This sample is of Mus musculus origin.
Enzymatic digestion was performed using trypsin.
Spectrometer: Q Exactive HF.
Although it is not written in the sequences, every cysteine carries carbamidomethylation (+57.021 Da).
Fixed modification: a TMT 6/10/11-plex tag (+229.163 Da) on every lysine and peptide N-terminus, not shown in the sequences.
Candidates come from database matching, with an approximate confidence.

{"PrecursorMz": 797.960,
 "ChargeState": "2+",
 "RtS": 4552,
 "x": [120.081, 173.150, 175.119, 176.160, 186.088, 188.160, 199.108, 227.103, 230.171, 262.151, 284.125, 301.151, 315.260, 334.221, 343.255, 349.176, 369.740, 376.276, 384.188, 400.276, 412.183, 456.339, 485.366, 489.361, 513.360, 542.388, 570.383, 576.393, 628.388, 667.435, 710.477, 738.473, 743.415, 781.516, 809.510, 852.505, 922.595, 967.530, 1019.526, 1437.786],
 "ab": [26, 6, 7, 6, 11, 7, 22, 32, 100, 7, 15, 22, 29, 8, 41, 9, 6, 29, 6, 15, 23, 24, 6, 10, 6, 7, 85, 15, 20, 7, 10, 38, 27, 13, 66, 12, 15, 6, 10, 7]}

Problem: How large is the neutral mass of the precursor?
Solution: Take the m/z, subtract 1.00728, multiply what remains by 2, and you get 1593.905 Da.

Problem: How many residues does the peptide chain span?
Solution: It contains 10 residues.

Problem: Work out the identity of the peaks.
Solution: {"y1 +K": 376.28, "y2 +L": 489.36, "y3 +S": 576.39, "y5 +FE": 852.51, "y6 +D": 967.53, "b1 +L": 343.26, "b2 +G": 400.28, "b3 +L": 513.36, "b4 +D": 628.39, "b5 +D": 743.42, "b7 +FE": 1019.53, "a1": 315.26, "a3": 485.37, "imm F": 120.08, "cleaved tag": 230.17}

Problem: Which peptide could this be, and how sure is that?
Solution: LGLDDFESLK
Confidence: 99%
Next best: none found

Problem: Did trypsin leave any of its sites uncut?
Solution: There are none.

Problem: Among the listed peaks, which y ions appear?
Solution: y1, y2, y3, y5 and y6.